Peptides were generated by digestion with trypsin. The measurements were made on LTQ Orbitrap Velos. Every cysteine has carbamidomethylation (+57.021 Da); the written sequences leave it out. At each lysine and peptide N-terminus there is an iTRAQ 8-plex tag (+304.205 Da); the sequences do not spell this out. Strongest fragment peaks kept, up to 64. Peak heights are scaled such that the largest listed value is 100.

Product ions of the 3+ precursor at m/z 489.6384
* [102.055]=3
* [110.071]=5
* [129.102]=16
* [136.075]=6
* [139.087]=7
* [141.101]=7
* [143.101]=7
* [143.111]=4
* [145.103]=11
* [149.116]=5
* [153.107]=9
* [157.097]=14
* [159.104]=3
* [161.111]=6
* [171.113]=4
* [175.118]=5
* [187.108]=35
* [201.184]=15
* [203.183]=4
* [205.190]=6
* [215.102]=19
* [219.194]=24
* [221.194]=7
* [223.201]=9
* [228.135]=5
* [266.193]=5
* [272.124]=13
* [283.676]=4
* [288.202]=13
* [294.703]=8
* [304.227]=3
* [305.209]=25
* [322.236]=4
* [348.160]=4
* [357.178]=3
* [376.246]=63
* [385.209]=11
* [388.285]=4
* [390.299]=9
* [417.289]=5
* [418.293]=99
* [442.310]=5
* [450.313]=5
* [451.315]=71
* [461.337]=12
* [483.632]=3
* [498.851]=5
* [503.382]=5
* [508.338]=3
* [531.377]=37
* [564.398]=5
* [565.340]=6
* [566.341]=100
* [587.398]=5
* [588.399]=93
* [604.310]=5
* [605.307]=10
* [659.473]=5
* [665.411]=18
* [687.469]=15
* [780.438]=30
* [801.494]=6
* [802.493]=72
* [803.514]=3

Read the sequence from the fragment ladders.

The 3+ precursor ion, m/z 489.6384, has neutral mass 1465.893 Da.

y fragments, read from the C-terminus, starting with one water and one proton (19.018):
y1 451.315: +432.297 = K(+304.21)
y2 566.341: +115.026 = D
y3 665.411: +99.070 = V
y4 780.438: +115.027 = D
From the final y ion to the whole peptide (MH+): 686.46 = residues not identified by this step

Stepping through the b ions from the N-terminus, beginning from a proton (1.007):
b1 418.293: +417.286 = L/I with the terminal +304.21
b2 531.377: +113.084 = L/I
b3 588.399: +57.022 = G
b4 687.469: +99.070 = V
b5 802.493: +115.024 = D
Taking water and the last b ion from MH+ leaves 646.40 = residues not identified by this step

Match: LLGVDVDK, calculated mass 1465.897 Da. The steps do not tell L from I, so the letters chosen there are not shown by the ladders.

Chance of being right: 99%
Peak assignments: y2+ 566.34, b1+ 418.29, b3+ 588.40, b5+ 802.49, y1+ 451.32, b2+ 531.38, int(VD-CO) 187.11, y4+ 780.44, tag ion 305.21, int(VD) 215.10, y3+ 665.41, int(GV-CO) 129.10, b4+ 687.47, int(GV) 157.10, int(GVD) 272.12, int(LGVD) 385.21, a1+ 390.30, a4+ 659.47, a2+ 503.38, int(LG) 171.11, y2++ 283.68, parent-H2O+++ 483.63